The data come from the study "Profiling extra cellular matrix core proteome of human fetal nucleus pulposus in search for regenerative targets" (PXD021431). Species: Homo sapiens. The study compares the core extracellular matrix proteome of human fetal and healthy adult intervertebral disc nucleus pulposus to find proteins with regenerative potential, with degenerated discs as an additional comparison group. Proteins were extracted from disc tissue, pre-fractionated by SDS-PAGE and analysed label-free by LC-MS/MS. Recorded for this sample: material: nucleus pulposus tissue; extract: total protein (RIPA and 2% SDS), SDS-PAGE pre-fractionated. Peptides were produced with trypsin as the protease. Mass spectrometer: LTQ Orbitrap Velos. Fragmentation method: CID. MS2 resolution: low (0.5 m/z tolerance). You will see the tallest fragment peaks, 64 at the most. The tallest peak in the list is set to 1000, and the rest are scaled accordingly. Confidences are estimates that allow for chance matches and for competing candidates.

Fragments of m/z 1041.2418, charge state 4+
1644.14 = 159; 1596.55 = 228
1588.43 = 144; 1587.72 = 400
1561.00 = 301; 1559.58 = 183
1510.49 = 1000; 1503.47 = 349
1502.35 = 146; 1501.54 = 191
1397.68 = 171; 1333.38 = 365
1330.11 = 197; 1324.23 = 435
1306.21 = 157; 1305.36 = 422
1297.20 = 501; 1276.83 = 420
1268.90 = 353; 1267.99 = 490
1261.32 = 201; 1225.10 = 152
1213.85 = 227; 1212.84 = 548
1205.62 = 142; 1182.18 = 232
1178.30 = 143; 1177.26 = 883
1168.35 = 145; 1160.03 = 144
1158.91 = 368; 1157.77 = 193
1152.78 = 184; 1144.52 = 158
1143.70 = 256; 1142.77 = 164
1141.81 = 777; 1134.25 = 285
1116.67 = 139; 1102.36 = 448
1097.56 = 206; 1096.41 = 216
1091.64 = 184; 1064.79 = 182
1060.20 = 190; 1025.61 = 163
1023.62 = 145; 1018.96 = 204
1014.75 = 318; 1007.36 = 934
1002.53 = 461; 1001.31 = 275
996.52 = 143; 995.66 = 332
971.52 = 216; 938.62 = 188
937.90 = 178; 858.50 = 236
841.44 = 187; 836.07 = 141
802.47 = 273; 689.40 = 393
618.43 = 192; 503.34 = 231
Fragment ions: 503.34 (y4), 618.43 (y5 +D), 689.40 (y6 +A), 802.47 (y7 +L), 1116.67 (y10 +AGW), 836.07 (y14²⁺), 995.66 (y17²⁺ +DGF), 1060.20 (y18²⁺ +E), 1141.81 (y19²⁺ +Y), 1177.26 (y20²⁺ +A), 1212.84 (y21²⁺ +A), 1276.83 (y22²⁺ +Q), 1333.38 (y23²⁺ +L), 1510.49 (y26²⁺ +PEQ), 1007.36 (y26³⁺), 1561.00 (y27²⁺ +T), 1596.55 (y28²⁺ +A), 1064.79 (y28³⁺), 1102.36 (y29³⁺ +I), 858.50 (b8), 971.52 (b9 +I), 1143.70 (b11 +AT), 1559.58 (b28²⁺), 1587.72 (b29²⁺ +G), 841.44 (b8-NH3), 1025.61 (b10-NH3), 1144.52 (b11 M+1)
Proposed peptide: AC[+57.0215]LQNSAIIATPEQLQAAYEDGFHQC[+71.0371]DAGWLADQTVR, 0.65